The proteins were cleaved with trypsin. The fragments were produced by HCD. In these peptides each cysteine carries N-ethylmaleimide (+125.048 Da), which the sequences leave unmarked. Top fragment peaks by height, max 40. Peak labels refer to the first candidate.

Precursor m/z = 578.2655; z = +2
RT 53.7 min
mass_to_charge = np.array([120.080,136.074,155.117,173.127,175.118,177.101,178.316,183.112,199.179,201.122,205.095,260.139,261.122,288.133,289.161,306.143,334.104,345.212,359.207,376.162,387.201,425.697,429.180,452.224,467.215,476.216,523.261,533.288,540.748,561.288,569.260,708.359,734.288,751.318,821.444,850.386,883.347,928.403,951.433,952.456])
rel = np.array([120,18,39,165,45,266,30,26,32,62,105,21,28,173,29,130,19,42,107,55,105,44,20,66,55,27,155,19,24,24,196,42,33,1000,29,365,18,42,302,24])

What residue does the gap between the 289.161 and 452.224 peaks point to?
Gap: 163.063 | Match: tyrosine (Y) | Residue mass: 163.063

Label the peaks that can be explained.
y1 175.12
y2 289.16
y3 452.22
y4 523.26
y5 751.32
y5^2 376.16
y6 850.39
y6^2 425.70
y7 951.43
y7^2 476.22
b2 205.10
b3 306.14
y5-17 734.29
y7-18^2 467.22
y8-18^2 540.75
b3-18 288.13
b4-18 387.20
a2 177.10
prec-18^2 569.26
TV-28 internal 173.13
TV-18 internal 183.11
TV internal 201.12
TVC internal 429.18
imm. F 120.08
imm. Y 136.07

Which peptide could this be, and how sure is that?
  GFTVCAYNR (near certain)